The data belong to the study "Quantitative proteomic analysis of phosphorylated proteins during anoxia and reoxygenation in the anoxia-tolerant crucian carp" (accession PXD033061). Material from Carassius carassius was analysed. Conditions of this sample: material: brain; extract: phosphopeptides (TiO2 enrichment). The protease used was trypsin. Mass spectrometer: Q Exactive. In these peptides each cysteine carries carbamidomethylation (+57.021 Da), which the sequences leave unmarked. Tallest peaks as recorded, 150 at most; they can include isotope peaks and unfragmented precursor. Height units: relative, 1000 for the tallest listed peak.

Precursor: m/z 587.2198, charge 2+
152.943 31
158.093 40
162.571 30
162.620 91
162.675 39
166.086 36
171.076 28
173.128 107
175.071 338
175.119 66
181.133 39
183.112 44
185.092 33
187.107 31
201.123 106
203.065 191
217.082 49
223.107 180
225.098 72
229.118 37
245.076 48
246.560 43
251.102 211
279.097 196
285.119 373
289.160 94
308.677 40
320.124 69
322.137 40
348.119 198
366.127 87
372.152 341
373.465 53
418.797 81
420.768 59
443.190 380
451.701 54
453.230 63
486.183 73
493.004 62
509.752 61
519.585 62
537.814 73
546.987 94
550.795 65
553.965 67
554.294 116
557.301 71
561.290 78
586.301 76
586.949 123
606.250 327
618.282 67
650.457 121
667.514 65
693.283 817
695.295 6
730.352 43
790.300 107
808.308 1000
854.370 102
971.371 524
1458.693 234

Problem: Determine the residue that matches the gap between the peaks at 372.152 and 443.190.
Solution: The separation is 71.038, consistent with alanine (A) at residue mass 71.037.

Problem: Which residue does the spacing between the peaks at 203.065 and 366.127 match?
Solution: The difference is 163.062, which corresponds to tyrosine (Y), residue mass 163.063.

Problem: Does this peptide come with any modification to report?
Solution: No reportable modification.

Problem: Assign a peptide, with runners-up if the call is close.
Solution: DSYDSYASHE (prob. 99%)

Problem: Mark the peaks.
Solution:
- a2, 175.071
- b2, 203.065
- int SY-CO, 223.107
- int SH, 225.098
- int SY, 251.102
- int YD, 279.097
- y2, 285.119
- int SYA, 322.137
- b3-H2O, 348.119
- b3, 366.127
- y3, 372.152
- y4, 443.190
- y8 2+, 486.183
- y5, 606.250
- y6, 693.283
- y7-H2O, 790.300
- y7, 808.308
- y8, 971.371